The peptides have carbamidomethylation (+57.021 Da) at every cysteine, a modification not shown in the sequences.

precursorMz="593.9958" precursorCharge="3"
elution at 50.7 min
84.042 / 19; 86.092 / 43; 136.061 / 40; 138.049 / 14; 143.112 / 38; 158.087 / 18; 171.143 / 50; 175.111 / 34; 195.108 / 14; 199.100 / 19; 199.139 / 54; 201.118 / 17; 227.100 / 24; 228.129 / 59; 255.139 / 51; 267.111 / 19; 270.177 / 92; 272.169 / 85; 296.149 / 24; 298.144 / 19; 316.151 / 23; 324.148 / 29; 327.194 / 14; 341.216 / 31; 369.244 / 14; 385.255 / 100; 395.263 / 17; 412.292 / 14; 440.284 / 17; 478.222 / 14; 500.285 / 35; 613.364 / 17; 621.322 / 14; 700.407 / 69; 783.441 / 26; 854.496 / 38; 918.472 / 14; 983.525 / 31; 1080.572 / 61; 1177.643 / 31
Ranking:
1. VVAVGLPPESMSLDIPR | tentative
2. VVAVGLPPEAM(ox)SLDIPR | tentative
Different peptides fit this precursor.
Precursor neutral mass: 1778.966 Da
Fragment ions, assuming the first:
84.042 / 19 (Imm-E-H2O); 86.092 / 43 (none); 136.061 / 40 (none); 138.049 / 14 (none); 143.112 / 38 (none); 158.087 / 18 (y1-NH3+); 171.143 / 50 (a2+); 175.111 / 34 (none); 195.108 / 14 (internal PP); 199.100 / 19 (none); 199.139 / 54 (b2+); 201.118 / 17 (none); 227.100 / 24 (internal PE); 228.129 / 59 (internal AVG); 255.139 / 51 (y2-NH3+); 267.111 / 19 (none); 270.177 / 92 (b3+); 272.169 / 85 (y2+); 296.149 / 24 (none); 298.144 / 19 (internal SLD-H2O); 316.151 / 23 (internal SLD); 324.148 / 29 (none); 327.194 / 14 (none); 341.216 / 31 (internal AVGL); 369.244 / 14 (b4+); 385.255 / 100 (y3+); 395.263 / 17 (none); 412.292 / 14 (none); 440.284 / 17 (none); 478.222 / 14 (none); 500.285 / 35 (y4+); 613.364 / 17 (y5+); 621.322 / 14 (y11++); 700.407 / 69 (y6+); 783.441 / 26 (none); 854.496 / 38 (none); 918.472 / 14 (y8+); 983.525 / 31 (none); 1080.572 / 61 (b11+); 1177.643 / 31 (none)

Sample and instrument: Phosphoproteomic-style LC-MS/MS runs of what is probably Klebsiella pneumoniae, with peptides enriched by hydroxy acid-modified metal oxide chromatography (HAMMOC). Runs include enriched samples, a precipitate fraction and a magA-labelled sample set, each in duplicate. Enzymatic digestion was performed using trypsin.